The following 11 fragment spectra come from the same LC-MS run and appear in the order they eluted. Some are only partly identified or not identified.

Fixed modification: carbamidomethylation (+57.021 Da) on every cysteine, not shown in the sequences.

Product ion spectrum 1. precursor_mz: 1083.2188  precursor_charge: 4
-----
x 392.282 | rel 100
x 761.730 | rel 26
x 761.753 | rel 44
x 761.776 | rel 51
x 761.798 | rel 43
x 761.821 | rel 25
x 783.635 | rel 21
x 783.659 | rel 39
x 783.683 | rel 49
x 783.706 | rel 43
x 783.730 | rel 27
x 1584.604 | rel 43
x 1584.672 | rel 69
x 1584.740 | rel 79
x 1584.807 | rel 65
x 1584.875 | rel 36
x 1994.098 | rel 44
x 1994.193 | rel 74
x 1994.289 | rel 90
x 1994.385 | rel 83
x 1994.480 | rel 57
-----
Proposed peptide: unidentified

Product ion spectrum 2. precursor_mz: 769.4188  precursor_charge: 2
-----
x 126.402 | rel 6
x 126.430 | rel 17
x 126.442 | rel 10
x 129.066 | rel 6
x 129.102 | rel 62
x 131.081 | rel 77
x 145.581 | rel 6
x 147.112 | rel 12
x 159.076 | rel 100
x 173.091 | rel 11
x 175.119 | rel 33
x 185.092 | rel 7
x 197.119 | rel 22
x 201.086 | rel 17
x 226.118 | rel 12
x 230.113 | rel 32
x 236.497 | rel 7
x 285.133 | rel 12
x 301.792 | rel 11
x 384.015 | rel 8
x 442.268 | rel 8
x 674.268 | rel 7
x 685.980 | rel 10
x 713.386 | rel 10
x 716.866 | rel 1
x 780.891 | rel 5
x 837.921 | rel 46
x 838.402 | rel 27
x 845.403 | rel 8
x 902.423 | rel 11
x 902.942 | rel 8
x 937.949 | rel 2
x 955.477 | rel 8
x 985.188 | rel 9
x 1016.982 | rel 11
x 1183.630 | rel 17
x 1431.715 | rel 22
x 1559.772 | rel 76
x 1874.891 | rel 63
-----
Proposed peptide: no reliable match

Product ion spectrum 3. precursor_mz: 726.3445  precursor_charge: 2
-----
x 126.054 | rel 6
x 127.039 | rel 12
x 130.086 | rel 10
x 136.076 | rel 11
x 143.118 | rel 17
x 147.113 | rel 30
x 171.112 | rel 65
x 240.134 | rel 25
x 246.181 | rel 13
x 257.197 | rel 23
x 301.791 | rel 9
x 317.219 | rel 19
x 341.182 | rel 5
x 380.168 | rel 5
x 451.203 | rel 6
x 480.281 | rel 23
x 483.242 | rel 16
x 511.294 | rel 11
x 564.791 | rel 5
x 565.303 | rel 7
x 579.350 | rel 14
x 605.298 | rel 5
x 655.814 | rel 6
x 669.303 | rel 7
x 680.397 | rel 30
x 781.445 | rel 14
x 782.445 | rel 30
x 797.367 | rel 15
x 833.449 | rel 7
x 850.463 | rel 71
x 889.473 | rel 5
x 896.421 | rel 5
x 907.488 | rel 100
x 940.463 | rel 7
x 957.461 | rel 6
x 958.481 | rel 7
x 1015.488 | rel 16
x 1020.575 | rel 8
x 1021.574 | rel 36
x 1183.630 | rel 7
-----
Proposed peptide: not identified

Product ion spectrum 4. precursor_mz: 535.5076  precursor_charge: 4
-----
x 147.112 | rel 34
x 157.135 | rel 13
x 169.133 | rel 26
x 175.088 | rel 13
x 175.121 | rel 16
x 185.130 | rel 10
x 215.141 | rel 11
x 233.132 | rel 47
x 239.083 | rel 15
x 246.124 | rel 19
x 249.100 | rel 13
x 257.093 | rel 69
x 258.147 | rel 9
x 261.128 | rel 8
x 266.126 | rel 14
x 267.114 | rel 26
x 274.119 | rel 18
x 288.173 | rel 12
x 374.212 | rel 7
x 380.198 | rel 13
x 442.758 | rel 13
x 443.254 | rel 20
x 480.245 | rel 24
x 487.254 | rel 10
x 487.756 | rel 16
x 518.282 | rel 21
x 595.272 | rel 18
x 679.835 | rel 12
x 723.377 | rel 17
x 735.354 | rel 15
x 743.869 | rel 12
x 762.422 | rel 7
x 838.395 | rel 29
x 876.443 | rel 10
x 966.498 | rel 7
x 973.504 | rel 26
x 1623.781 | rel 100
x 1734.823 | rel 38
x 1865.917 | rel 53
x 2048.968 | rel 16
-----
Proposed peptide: not identified

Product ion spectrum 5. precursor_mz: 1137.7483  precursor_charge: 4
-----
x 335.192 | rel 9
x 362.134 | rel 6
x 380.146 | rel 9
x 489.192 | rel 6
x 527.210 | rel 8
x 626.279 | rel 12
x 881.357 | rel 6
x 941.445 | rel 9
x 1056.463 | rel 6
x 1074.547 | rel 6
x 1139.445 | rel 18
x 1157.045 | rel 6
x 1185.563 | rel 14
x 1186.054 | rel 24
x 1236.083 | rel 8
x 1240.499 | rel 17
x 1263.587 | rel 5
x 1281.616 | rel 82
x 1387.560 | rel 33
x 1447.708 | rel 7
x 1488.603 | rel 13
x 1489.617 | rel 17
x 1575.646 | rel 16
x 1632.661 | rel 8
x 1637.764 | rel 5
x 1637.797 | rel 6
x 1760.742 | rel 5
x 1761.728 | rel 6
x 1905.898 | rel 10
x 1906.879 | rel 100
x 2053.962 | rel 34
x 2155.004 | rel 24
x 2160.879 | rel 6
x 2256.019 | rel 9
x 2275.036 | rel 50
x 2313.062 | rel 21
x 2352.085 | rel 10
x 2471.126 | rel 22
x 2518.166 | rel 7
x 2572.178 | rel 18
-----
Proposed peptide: unidentified

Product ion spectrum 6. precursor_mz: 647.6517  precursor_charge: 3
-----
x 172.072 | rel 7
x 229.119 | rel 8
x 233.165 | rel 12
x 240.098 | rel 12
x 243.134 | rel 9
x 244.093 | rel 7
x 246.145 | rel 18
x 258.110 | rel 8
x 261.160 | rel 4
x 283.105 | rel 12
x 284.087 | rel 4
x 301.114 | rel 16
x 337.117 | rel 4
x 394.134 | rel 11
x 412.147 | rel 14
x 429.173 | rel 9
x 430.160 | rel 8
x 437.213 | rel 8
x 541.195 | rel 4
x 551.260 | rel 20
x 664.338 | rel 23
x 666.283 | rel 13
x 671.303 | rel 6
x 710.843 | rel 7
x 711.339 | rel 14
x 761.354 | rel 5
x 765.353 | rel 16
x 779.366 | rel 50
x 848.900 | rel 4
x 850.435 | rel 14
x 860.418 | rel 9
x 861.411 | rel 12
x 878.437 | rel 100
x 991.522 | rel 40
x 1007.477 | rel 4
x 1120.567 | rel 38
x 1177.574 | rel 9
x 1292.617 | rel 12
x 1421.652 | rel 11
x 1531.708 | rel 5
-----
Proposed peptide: no reliable match

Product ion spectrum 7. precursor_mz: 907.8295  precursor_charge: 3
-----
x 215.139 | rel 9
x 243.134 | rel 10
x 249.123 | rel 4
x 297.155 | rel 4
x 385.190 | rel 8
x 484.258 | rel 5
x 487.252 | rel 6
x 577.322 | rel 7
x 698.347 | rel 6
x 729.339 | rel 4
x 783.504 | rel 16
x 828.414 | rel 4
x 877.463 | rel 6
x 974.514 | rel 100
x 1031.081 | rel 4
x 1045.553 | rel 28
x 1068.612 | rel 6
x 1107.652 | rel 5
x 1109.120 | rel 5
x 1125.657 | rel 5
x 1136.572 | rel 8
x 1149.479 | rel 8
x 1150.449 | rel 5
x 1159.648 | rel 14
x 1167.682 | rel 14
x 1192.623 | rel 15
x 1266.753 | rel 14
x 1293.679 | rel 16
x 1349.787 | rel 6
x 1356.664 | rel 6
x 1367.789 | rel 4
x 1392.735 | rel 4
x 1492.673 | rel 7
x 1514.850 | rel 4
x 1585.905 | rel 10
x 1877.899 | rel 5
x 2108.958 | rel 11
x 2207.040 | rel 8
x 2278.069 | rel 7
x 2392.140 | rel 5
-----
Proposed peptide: unidentified

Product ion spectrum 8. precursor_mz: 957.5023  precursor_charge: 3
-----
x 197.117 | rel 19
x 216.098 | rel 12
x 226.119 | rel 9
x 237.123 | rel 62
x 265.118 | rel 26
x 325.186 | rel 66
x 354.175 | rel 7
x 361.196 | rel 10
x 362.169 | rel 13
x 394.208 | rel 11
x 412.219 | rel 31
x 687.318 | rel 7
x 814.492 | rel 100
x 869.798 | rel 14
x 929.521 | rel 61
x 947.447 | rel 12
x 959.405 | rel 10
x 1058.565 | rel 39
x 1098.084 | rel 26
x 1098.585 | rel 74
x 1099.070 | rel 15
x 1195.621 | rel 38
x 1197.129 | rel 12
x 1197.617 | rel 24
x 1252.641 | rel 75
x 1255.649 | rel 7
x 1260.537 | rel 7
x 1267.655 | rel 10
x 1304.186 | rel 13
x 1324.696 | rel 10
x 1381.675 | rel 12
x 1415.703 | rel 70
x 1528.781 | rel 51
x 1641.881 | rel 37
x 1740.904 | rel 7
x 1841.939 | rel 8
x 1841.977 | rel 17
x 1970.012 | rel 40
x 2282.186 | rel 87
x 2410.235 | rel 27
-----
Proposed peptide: none found

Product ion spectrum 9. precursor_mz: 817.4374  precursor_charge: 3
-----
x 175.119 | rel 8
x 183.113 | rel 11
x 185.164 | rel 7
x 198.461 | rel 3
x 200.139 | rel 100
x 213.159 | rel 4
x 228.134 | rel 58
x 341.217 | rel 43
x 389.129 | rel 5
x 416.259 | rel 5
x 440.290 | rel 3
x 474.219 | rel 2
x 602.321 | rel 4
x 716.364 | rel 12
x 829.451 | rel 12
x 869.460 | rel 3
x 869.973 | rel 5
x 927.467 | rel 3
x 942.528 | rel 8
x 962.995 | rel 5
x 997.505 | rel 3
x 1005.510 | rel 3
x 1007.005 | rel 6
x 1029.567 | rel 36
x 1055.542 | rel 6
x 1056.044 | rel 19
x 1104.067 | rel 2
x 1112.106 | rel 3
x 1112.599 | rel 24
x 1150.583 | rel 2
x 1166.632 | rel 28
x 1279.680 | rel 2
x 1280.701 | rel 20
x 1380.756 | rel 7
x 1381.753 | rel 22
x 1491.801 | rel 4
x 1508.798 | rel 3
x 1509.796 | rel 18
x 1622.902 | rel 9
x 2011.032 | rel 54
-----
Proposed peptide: NILVSADDIQTLHSLLNGELQR picked at isotope +1 [0.90]
Stretches of unproven order: N1-I2, S5-I9, T11-L12, G18-E19, L20-Q21
What each peak is:
-----
x 175.119 | rel 8 | assignment y1
x 183.113 | rel 11 | assignment ?
x 185.164 | rel 7 | assignment internal LV-CO
x 198.461 | rel 3 | assignment ?
x 200.139 | rel 100 | assignment a2
x 213.159 | rel 4 | assignment internal LV
x 228.134 | rel 58 | assignment b2
x 341.217 | rel 43 | assignment b3
x 389.129 | rel 5 | assignment internal SADD
x 416.259 | rel 5 | assignment y3
x 440.290 | rel 3 | assignment b4
x 474.219 | rel 2 | assignment ?
x 602.321 | rel 4 | assignment y5
x 716.364 | rel 12 | assignment y6
x 829.451 | rel 12 | assignment y7
x 869.460 | rel 3 | assignment ?
x 869.973 | rel 5 | assignment ?
x 927.467 | rel 3 | assignment ?
x 942.528 | rel 8 | assignment y8
x 962.995 | rel 5 | assignment ?
x 997.505 | rel 3 | assignment ?
x 1005.510 | rel 3 | assignment y18++
x 1007.005 | rel 6 | assignment ?
x 1029.567 | rel 36 | assignment y9
x 1055.542 | rel 6 | assignment ?
x 1056.044 | rel 19 | assignment ?
x 1104.067 | rel 2 | assignment ?
x 1112.106 | rel 3 | assignment ?
x 1112.599 | rel 24 | assignment ?
x 1150.583 | rel 2 | assignment ?
x 1166.632 | rel 28 | assignment y10
x 1279.680 | rel 2 | assignment ?
x 1280.701 | rel 20 | assignment ?
x 1380.756 | rel 7 | assignment y12
x 1381.753 | rel 22 | assignment y12 M+1
x 1491.801 | rel 4 | assignment y13-NH3
x 1508.798 | rel 3 | assignment y13
x 1509.796 | rel 18 | assignment y13 M+1
x 1622.902 | rel 9 | assignment ?
x 2011.032 | rel 54 | assignment ?
-----

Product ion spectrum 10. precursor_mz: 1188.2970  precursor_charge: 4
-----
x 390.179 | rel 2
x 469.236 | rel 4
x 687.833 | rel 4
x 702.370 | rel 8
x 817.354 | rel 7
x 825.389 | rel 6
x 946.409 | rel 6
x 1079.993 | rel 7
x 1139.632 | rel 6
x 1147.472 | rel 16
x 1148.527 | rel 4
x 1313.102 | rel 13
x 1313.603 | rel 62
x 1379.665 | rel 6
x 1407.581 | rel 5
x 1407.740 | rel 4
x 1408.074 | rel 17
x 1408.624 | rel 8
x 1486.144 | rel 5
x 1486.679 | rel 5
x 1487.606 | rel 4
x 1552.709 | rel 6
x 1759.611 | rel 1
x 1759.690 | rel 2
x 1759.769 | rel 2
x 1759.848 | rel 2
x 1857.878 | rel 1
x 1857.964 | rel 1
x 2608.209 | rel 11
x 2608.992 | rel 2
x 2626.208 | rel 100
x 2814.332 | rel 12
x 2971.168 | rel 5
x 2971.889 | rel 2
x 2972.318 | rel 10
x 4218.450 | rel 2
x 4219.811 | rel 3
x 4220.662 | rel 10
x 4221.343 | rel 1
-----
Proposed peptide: none found

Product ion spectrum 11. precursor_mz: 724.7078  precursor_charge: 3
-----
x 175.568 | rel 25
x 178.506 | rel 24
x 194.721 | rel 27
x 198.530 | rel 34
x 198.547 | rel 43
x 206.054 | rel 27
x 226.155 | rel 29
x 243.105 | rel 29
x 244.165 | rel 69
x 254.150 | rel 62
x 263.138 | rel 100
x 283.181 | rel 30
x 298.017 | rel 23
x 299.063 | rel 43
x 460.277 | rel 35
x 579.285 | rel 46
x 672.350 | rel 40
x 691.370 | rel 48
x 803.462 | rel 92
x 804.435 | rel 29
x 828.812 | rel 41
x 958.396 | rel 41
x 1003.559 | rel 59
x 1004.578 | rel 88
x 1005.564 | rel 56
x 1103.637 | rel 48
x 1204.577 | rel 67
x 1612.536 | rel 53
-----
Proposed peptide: NQDENIDQLVSILTEALEK [0.60]
What each peak is:
-----
x 175.568 | rel 25 | assignment ?
x 178.506 | rel 24 | assignment ?
x 194.721 | rel 27 | assignment ?
x 198.530 | rel 34 | assignment ?
x 198.547 | rel 43 | assignment ?
x 206.054 | rel 27 | assignment ?
x 226.155 | rel 29 | assignment ?
x 243.105 | rel 29 | assignment b2
x 244.165 | rel 69 | assignment ?
x 254.150 | rel 62 | assignment ?
x 263.138 | rel 100 | assignment ?
x 283.181 | rel 30 | assignment ?
x 298.017 | rel 23 | assignment ?
x 299.063 | rel 43 | assignment ?
x 460.277 | rel 35 | assignment y4
x 579.285 | rel 46 | assignment ?
x 672.350 | rel 40 | assignment y6-H2O
x 691.370 | rel 48 | assignment ?
x 803.462 | rel 92 | assignment y7
x 804.435 | rel 29 | assignment ?
x 828.812 | rel 41 | assignment ?
x 958.396 | rel 41 | assignment ?
x 1003.559 | rel 59 | assignment y9
x 1004.578 | rel 88 | assignment ?
x 1005.564 | rel 56 | assignment ?
x 1103.637 | rel 48 | assignment ?
x 1204.577 | rel 67 | assignment ?
x 1612.536 | rel 53 | assignment ?
-----

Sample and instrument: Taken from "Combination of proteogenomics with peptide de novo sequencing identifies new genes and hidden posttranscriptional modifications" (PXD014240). Sample organism: Sordaria macrospora. Conditions of this sample: strain: R19027 (wild type); genotype: wild type; genome: PRJNA391581; material: mycelium; time: 7 days; medium: BMM liquid medium; method: trypsin digestion, pH 8. Protease used: trypsin.